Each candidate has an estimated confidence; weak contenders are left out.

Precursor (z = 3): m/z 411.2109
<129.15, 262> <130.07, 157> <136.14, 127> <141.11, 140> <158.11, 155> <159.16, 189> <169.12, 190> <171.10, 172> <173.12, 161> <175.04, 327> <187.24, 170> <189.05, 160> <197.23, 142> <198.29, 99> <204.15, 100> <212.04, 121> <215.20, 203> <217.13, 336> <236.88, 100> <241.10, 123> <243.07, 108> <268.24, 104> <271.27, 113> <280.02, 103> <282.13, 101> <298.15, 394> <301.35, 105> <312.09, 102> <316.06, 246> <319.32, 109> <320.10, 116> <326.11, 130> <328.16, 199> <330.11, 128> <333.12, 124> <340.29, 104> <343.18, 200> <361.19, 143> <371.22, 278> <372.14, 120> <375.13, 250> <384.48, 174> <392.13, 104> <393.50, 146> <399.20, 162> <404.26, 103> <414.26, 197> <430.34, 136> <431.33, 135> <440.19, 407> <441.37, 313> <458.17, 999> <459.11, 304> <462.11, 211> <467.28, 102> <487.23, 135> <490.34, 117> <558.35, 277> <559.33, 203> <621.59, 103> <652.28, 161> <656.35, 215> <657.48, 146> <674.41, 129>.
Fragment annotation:
175.04 → y1
298.15 → b3-H2O
316.06 → b3
361.19 → y3
458.17 → y4
459.11 → y4 isotope
558.35 → b5
674.41 → y6
Interpretation: VSELEDTPSVR
Reliability: 99%
PTMs: none
Monoisotopic mass: 1230.6092 Da
Intensity explained: 24%
Bond coverage: 5 of 10
Organism: Methylorubrum extorquens

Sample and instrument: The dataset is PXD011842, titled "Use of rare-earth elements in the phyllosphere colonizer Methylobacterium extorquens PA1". The origin of the sample is Methylorubrum extorquens PA1. Recorded for this sample: strain: PA1; material: bacterial cells. Proteolysis was carried out with trypsin. The instrument in this experiment was Orbitrap Fusion; ions were fragmented by HCD. Fragments were measured at unit resolution, so match them within 0.5 m/z.